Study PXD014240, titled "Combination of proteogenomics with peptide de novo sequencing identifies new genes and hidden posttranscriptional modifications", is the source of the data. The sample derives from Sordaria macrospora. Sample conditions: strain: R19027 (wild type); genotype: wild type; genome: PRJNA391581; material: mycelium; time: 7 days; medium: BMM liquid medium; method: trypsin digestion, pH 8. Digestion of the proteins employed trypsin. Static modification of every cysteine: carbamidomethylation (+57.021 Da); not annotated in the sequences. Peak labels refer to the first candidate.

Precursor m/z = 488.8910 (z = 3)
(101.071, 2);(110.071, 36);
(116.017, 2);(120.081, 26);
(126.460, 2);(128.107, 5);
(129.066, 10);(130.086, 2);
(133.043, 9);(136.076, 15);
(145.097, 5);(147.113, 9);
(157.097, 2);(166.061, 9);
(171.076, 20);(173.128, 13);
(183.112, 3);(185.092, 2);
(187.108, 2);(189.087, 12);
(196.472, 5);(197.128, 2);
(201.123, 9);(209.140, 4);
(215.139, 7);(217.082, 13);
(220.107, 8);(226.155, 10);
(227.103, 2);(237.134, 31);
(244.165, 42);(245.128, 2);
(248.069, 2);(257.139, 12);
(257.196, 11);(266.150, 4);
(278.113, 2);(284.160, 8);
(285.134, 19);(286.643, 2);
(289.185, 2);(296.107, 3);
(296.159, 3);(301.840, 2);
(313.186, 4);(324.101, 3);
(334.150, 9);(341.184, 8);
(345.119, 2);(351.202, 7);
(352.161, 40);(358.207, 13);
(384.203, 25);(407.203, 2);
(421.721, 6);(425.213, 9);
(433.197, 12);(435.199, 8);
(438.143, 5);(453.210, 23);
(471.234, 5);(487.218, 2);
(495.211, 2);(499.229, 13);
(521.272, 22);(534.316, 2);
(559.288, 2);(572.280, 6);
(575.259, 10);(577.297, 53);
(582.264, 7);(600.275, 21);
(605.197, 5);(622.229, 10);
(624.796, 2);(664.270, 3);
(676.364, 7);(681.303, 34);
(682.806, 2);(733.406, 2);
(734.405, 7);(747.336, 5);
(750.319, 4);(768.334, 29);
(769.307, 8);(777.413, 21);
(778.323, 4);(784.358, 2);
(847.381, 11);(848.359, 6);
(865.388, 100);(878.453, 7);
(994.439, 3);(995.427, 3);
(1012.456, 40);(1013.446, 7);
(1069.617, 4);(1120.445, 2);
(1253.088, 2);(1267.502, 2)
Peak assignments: imm(H) = 110.071 | imm(F) = 120.081 | y1-NH3 = 130.086 | imm(C(cam)) = 133.043 | imm(Y) = 136.076 | y1 = 147.113 | int. PS-CO = 157.097 | int. PS = 185.092 | a2 = 189.087 | int. VH-CO = 209.140 | b2 = 217.082 | y2-H2O = 226.155 | int. VH = 237.134 | y2 = 244.165 | int. FP = 245.128 | int. SC = 248.069 | int. HF-CO = 257.139 | int. YN = 278.113 | int. HF = 285.134 | int. CY-CO = 296.107 | int. CY = 324.101 | y3-NH3 = 341.184 | int. DVH = 352.161 | y3 = 358.207 | int. VHF = 384.203 | a4 = 425.213 | y7++ = 433.197 | b4-H2O = 435.199 | int. CYN = 438.143 | b4 = 453.210 | int. DVHF = 499.229 | y4 = 521.272 | a5 = 572.280 | y9++ = 575.259 | b5-H2O = 582.264 | b5 = 600.275 | int. PSCYN = 622.229 | y10++ = 624.796 | y5-NH3 = 664.270 | y5 = 681.303 | y6-H2O = 750.319 | y6 = 768.334 | b7 = 784.358 | y7-H2O = 847.381 | y7-NH3 = 848.359 | y7 = 865.388 | y8-H2O = 994.439 | y8-NH3 = 995.427 | y8 = 1012.456
Suggested sequence: TDVHFPSCYNPK [high]
Chemical formula: C65H93N17O20S
Calculated monoisotopic mass: 1463.6503 Da
Error: +0.6 ppm
Organism: Sordaria macrospora
Observed mass: 1463.651 Da
Stretches of unproven order: T1-D2
Likely co-fragmented peptide: VTTVPEFGK, 2+, precursor 489.27. Ions: b2 = 201.123 | y3 = 351.202 | y5 = 577.297 | y6 = 676.364 | y7 = 777.413